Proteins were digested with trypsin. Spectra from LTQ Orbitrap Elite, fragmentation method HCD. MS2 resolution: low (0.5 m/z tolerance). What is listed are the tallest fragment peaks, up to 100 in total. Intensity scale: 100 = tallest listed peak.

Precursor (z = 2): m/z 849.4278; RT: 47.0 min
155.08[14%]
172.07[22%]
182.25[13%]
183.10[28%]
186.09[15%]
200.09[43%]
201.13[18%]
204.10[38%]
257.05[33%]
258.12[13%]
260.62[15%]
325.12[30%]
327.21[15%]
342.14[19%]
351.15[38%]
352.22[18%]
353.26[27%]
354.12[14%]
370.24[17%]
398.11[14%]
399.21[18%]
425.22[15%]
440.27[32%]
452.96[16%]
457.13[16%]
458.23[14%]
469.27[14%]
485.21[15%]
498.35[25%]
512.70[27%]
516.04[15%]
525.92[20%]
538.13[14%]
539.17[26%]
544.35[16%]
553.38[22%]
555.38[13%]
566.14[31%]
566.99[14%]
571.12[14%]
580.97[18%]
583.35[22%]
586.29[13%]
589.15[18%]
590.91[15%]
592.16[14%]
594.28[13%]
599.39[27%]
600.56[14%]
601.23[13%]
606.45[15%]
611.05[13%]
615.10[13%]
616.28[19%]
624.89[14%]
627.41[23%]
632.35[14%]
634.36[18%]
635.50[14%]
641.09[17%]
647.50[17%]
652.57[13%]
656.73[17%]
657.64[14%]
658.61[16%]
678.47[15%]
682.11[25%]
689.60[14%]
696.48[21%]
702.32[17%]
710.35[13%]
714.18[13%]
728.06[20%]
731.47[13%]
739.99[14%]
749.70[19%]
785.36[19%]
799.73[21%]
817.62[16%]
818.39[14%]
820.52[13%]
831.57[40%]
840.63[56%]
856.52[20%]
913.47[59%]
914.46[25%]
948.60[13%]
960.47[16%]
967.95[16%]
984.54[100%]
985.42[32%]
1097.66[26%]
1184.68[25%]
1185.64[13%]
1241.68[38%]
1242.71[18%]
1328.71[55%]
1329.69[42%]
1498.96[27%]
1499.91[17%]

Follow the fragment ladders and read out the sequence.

Given a precursor m/z of 849.4278 and a charge of 2+, the neutral mass equals 1696.841 Da.

y ions read from the C-terminal end; the starting point is water plus a proton (19.018):
y2 204.10: +185.08 = a gap consistent with A + N, or G + K/Q
y3 351.15: +147.05 = F
y4 498.35: +147.20 = F
y5 599.39: +101.04 = T
y? 856.52: +257.13 = a gap consistent with A + W, or E + K/Q, or R + T
y? 913.47: +56.95 = G
y? 984.54: +71.07 = A
y? 1097.66: +113.12 = L/I
y? 1184.68: +87.02 = S
y? 1241.68: +57.00 = G
y? 1328.71: +87.03 = S
y? 1498.96: +170.25 = a gap consistent with A + V, or G + L/I
Final y -> MH+: 198.89 = a gap consistent with A + K/Q

b series read N-terminus first; origin at a proton (1.007):
b2 200.09: +199.08 = a gap consistent with A + K/Q
b3 257.05: +56.96 = G
b4 370.24: +113.19 = L/I
b? 601.23: +230.99 = a gap consistent with C + K/Q

Together the steps give <gap 199.08>GLSGSLAG<gap 257.13>TFF<gap 185.08>, with each open stretch written as its mass. Mass does not tell L from I, so L stands for either.

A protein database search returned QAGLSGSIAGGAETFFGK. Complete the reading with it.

199.08 Da is QA, whose residues add up to 199.096.
257.13 Da is GAE, whose residues add up to 257.101.
185.08 Da is GK, whose residues add up to 185.116.
The whole peptide comes to 1696.842 Da, against 1696.841 measured.

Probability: 0.99
Labelled peaks:
172.07: a2
182.25: b2-H2O
183.10: b2-NH3
200.09: b2
204.10: y2
257.05: b3
351.15: y3
353.26: b4-NH3
370.24: b4
440.27: b5-NH3
498.35: y4
583.35: b7-H2O
599.39: y5
601.23: b7
696.48: b8-H2O
840.63: p-H2O 2+
856.52: y8
913.47: y9
914.46: y9 isotope
984.54: y10
985.42: y10 isotope
1097.66: y11
1184.68: y12
1185.64: y12 isotope
1241.68: y13
1242.71: y13 isotope
1328.71: y14
1329.69: y14 isotope
1498.96: y16
1499.91: y16 isotope